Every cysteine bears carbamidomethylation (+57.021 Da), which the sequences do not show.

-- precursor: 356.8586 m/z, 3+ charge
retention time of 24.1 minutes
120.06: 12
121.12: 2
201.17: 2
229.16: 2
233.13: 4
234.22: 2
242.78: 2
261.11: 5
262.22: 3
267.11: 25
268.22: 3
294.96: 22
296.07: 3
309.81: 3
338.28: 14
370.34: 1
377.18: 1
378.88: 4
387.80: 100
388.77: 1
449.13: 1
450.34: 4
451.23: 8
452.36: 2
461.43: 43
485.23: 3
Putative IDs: {"FFVSHYIR": "99%"}
Modifications: none | Calculated monoisotopic mass: 1067.5553 Da | Bonds covered: 4 of 7 | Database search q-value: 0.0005 | Neutral mass: 1067.554 Da
Ions assigned:
451.23,y3 +YIR
338.28,y5²⁺ +SH
387.80,y6²⁺ +V
461.43,y7²⁺ +F
309.81,b5²⁺
267.11,a2
294.96,y4²⁺ or b2
120.06,immonium F
452.36,y3 13C

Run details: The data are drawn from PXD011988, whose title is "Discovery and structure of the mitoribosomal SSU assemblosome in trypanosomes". Species sampled: Trypanosoma brucei brucei TREU927. Sample conditions: strain: TREU927; material: affinity-purified mitoribosomal small subunit assembly intermediate. Cleaved with trypsin. The instrument in this experiment was LTQ Orbitrap Elite. Fragments were measured at unit resolution, so match them within 0.5 m/z.